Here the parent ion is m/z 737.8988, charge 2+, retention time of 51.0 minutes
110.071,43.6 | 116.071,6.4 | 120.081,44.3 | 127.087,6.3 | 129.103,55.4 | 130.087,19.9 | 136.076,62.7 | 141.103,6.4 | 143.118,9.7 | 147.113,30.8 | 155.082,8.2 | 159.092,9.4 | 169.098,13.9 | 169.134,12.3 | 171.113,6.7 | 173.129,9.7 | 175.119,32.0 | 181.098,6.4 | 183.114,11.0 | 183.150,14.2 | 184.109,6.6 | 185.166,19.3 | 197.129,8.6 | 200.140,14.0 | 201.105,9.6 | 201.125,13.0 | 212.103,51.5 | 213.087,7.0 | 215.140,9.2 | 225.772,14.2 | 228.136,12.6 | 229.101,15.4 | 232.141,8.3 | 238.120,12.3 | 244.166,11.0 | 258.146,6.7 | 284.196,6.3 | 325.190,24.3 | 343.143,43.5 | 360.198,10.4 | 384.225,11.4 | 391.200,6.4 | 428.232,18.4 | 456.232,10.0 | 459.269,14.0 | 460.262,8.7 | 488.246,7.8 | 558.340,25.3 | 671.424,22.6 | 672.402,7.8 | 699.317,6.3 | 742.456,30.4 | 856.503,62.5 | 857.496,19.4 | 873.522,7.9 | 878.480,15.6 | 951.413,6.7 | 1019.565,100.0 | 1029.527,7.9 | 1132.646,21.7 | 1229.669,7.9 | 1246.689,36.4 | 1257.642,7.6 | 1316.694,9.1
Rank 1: MPNIYNALVVQGR, probability 0.99
PTMs: none | Calculated mass: 1473.7762 Da | Precursor error: +4.6 ppm | Matched intensity: 56% | Cleavages seen: 11 of 12 | Neutral mass: 1473.783 Da | Residues the ladder does not order: M1-P2
Ion assignments:
ion	m/z
immonium Y	136.076
y1	175.119
internal PN-CO	184.109
internal NI-CO	200.140
a2	201.105
internal PN	212.103
internal NI	228.136
b2	229.101
y2	232.141
internal ALV	284.196
internal PNI	325.190
b3	343.143
y3	360.198
internal VVQG	384.225
internal NIY	391.200
a4	428.232
b4	456.232
y4	459.269
y5	558.340
y6	671.424
y7	742.456
y8	856.503
y9	1019.565
y10	1132.646
y11-NH3	1229.669
y11	1246.689

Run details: Enzyme: trypsin. For these spectra the fragmentation method was HCD.